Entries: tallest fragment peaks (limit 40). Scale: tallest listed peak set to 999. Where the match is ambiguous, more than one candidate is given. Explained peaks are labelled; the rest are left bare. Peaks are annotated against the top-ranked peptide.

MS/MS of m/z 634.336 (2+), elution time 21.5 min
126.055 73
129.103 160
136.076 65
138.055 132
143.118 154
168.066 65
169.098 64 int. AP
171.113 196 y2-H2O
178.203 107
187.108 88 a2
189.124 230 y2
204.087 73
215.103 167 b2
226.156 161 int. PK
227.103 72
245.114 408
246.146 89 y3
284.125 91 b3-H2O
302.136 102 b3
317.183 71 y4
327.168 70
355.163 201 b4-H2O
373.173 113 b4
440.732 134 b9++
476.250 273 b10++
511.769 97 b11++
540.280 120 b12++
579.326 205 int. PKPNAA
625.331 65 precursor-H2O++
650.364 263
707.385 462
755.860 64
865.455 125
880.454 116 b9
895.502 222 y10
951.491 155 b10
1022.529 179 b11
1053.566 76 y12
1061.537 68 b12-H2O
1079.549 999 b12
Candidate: VDSAPKPNAAAGLG
Assignment confidence: 99%
Chemical formula: C54H90N16O19
Backbone bonds with an ion: 7 of 13
Species: Physcomitrium patens
Order not shown by the fragments: V1-D2, P5-A9, L13-G14

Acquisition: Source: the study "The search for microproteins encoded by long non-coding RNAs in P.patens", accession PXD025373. The sample was obtained from Physcomitrium patens. Peptidomic mass spectrometry of the moss Physcomitrella patens was used to validate translation of small open reading frames predicted in long non-coding RNAs. No protease step here; the peptides were measured undigested. Spectra were acquired by HCD fragmentation; the instrument was Q Exactive HF.